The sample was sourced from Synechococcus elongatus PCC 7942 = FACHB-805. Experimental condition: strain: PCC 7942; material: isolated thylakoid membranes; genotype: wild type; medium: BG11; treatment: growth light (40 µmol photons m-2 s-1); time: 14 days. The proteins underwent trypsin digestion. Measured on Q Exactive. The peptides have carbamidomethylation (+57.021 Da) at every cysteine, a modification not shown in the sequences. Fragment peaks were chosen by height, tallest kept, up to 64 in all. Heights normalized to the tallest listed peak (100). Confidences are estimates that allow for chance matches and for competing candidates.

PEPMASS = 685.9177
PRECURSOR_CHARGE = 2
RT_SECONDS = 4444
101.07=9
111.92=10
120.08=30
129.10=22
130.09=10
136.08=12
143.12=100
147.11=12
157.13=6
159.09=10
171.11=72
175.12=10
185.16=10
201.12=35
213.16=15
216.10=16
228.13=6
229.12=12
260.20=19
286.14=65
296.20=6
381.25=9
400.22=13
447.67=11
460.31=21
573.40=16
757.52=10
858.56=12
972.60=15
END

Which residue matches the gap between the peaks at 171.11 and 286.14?
The gap equals 115.03 and corresponds to aspartate (D), which has a residue mass of 115.03.

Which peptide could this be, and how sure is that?
1. GLDLNTAILTVLK [99%]

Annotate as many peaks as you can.
y1 147.11, y2 260.20, y4 460.31, y5 573.40, y7 757.52, y8 858.56, y9 972.60, b2 171.11, b3 286.14, y1-H2O 129.10, y1-NH3 130.09, a2 143.12, internal-VL-CO 185.16, internal-TV 201.12, internal-VL 213.16, internal-NT 216.10, internal-LN 228.13, internal-LD 229.12, internal-LNTA 400.22

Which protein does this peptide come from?
Glutamate-ammonia ligase, glutamine synthetase type III (Synpcc7942_0169, Q31RW8), residues 514 to 526 (shared; other genes: 1).

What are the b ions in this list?
b2 and b3.

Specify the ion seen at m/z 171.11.
What appears at m/z 171.11 is b2, namely the first 2 residues (GL), charge 1+.